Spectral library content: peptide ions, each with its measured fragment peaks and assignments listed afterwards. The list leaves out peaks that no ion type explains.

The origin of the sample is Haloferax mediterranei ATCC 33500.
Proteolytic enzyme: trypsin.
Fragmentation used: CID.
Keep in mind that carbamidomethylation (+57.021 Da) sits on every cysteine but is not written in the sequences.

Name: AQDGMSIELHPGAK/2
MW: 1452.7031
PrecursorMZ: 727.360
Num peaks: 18
147.111 27 y1
200.105 62 b2
219.079 40 int MS
304.097 45 int DGM
330.161 28 int SIE
372.152 37 b4
372.221 67 y4
509.277 53 y5
570.301 28 y11^2
570.797 38 y11^2 M+1
590.218 42 b6
622.365 27 y6
751.406 75 y7
864.487 30 y8
951.524 94 y9
1082.487 48 b10
1082.551 40 y10
1254.606 100 y12
Estimated confidence: high